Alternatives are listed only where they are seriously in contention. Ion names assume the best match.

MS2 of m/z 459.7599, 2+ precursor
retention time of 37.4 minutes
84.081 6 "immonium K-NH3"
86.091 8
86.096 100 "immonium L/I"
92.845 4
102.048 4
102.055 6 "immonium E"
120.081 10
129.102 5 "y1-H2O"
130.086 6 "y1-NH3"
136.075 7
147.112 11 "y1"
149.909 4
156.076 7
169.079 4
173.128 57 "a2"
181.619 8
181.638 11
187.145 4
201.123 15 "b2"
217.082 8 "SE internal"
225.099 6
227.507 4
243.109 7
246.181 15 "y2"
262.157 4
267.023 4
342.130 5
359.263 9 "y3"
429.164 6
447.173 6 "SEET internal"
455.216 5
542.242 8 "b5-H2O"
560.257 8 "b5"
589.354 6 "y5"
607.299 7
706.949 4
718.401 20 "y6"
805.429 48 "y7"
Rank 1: LSEETLVK
ID confidence: 99%
Calculated monoisotopic mass: 917.5070 Da
Precursor mass error: -1.9 ppm
Explained intensity: 73%
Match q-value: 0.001
Residues whose order the peaks leave open: E4-T5

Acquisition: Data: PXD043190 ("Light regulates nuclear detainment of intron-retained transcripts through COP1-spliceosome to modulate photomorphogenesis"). Source organism: Arabidopsis thaliana. The proteins had been digested by trypsin. Fragmentation: HCD; instrument: Orbitrap Fusion.